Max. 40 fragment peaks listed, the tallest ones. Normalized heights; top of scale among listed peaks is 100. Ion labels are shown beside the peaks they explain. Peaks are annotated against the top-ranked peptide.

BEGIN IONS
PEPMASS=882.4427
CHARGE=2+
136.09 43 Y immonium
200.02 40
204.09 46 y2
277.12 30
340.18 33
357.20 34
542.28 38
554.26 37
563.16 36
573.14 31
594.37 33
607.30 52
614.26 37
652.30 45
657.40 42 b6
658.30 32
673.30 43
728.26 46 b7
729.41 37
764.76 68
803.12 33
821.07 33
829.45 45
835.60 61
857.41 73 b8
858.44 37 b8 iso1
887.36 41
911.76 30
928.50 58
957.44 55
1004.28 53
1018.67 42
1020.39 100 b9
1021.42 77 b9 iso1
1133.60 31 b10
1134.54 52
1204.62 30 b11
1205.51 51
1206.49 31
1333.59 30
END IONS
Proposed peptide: KGELTQAEYLAQIDAN
Est. probability: 90%
Formula: C76H122N20O28
Mass error: -1.6 ppm
Intensity explained: 30%
Cleavages seen: 7 of 15
From protein: 5-methyltetrahydropteroyltriglutamate--homocysteine methyltransferase (metE, Q117R7)
Location: 440-455
Protein's organism: Trichodesmium erythraeum
Neutral mass: 1762.871 Da
Peptide ends: one end was not made by the enzyme

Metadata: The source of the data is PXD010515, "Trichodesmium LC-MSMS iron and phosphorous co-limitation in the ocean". Sample: Trichodesmium erythraeum IMS101. Proteins were cut into peptides with trypsin. Run on Orbitrap Fusion. Low-resolution MS/MS; allow 0.5 m/z on fragment masses.